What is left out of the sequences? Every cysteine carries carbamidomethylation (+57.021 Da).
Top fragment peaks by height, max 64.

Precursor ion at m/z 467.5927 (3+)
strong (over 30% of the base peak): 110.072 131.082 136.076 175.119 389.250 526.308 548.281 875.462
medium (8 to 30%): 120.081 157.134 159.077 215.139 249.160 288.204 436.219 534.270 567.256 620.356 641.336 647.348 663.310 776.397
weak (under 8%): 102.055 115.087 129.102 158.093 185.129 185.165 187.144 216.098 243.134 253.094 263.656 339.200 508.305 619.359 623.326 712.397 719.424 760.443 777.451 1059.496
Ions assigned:
  175.119 y1
  288.204 y2
  389.250 y3
  526.308 y4
  263.656 y4^2
  641.336 y5
  619.359 y10^2
  548.281 b4
  647.348 b5
  760.443 b6
  875.462 b7
  158.093 y1-NH3
  508.305 y4-H2O
  623.326 y5-H2O
  249.160 a2
  187.144 int TL-CO
  215.139 int TL
  253.094 int DH
  110.072 imm(H)
  136.076 imm(Y)
Proposed peptides:
1. YLRDVLDHTLR, 99%
Modified residues: none
Precursor error: -0.7 ppm
Intensity explained: 65%
Bond coverage: 8 of 10
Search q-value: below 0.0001
Protein: Magnesium transport protein CorA (corA, A0AAJ5VAY1)
Observed mass: 1399.756 Da
Order not shown by the fragments: L2-D4

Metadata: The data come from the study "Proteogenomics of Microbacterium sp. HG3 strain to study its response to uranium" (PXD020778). The biological source of the sample is Microbacterium sp. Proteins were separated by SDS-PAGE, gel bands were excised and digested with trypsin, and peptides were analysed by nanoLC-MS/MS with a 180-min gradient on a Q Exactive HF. Sample details: strain: HG3. For digestion, trypsin was used. What were the spectra measured on? Q Exactive HF.